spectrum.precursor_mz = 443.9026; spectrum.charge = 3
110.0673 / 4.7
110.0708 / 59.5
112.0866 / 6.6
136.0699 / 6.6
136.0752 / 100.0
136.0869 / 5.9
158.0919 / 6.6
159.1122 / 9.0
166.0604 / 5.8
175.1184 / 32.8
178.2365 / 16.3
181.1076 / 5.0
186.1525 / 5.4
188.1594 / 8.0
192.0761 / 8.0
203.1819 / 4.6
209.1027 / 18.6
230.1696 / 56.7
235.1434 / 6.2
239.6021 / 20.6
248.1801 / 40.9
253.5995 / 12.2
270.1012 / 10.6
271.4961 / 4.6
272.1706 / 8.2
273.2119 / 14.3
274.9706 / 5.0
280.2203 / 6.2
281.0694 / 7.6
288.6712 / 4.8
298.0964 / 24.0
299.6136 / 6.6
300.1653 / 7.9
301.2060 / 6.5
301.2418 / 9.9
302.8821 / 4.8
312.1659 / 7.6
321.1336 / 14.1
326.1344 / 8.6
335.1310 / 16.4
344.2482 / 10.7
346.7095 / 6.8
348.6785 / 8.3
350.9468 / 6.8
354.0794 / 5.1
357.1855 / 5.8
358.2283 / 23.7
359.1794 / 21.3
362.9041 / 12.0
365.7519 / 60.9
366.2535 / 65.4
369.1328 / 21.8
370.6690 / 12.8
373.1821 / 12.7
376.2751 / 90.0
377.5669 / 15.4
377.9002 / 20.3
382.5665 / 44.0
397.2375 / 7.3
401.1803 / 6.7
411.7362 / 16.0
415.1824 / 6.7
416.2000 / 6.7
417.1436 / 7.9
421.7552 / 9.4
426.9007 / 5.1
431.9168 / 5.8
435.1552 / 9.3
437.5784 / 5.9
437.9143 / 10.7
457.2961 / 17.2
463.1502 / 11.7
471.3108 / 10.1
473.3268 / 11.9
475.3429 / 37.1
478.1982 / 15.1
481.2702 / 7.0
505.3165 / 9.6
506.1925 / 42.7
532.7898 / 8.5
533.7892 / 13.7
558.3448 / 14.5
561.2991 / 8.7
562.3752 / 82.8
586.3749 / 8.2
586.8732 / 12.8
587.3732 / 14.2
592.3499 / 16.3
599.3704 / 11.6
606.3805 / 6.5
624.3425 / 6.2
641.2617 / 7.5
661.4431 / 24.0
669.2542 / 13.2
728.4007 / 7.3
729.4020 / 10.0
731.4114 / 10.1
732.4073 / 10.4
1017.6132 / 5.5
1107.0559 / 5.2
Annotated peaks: 376.28 [y1 +K(tmt)]; 475.34 [y2 +V]; 562.38 [y3 +S]; 661.44 [y4 +V]; 561.30 [y7^2 +C(cam)HY]; 209.10 [b2 +AH]; 369.13 [b3 +C(cam)]; 506.19 [b4 +H]; 253.60 [b4^2]; 669.25 [b5 +Y]; 335.13 [b5^2]; 181.11 [a2]; 478.20 [a4]; 641.26 [a5]; 435.16 [internal HC(cam)H]; 110.07 [imm(H)]; 136.08 [imm(Y)]; 230.17 [tag ion]
Best candidate: AHC(cam)HYVSVK(tmt)
Confidence: confident
Share of listed intensity explained: 39% | Backbone bonds with an ion: 7 of 8 | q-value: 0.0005 | From protein: Acyl-coenzyme A oxidase (ACOX2, A0ABI7YSE2) | Protein positions: 545-553 | Organism: Felis catus | Order not shown by the fragments: A1-H2

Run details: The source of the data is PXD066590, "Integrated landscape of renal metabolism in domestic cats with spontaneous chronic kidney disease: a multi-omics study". Material from Felis catus was analysed. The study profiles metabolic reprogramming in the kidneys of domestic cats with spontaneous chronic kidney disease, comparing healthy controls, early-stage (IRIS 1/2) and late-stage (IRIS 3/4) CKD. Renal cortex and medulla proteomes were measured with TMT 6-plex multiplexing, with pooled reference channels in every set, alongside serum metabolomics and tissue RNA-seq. The sample: material: kidney cortex. The sample was digested using trypsin. Instrument | Orbitrap Fusion Lumos.